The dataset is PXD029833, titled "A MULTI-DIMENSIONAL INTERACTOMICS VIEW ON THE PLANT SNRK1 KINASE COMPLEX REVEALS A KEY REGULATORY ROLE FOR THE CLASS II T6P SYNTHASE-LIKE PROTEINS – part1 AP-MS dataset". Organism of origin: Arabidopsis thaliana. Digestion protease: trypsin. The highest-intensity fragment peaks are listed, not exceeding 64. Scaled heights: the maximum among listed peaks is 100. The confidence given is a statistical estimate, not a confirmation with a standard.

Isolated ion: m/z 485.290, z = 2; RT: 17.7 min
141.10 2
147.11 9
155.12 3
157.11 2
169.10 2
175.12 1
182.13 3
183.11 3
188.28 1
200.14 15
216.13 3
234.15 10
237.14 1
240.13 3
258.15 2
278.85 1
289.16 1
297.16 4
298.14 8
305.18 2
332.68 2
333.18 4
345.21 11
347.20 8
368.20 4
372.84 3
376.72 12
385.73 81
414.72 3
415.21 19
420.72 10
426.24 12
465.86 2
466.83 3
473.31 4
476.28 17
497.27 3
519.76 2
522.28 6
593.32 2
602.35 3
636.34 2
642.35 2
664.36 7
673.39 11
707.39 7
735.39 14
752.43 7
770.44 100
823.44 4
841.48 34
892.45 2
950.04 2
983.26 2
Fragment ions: [(147.11, "y1+"), (345.21, "y3+"), (473.31, "y4+"), (602.35, "y5+"), (673.39, "y6+"), (770.44, "y7+"), (385.73, "y7++"), (841.48, "y8+"), (200.14, "b2+"), (497.27, "b5+"), (752.43, "y7-H2O+"), (376.72, "y7-H2O++"), (182.13, "b2-H2O+"), (183.11, "b2-NH3+"), (240.13, "b5-H2O++"), (141.10, "int(AP-CO)"), (169.10, "int(AP)"), (258.15, "int(EK)"), (298.14, "int(PAE)"), (426.24, "int(PAEK)")]
Proposed sequence: KAPAEKPTK (0.99)
Modifications: none
Calculated monoisotopic mass: 968.5655 Da
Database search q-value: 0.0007
Neutral mass: 968.565 Da
Likely also present: RHVEAAASK, charge 2, m/z 484.77; its peaks: y2+ 234.15, y3+ 305.18, b4+ 522.28, b5+ 593.32, b6+ 664.36, b7+ 735.39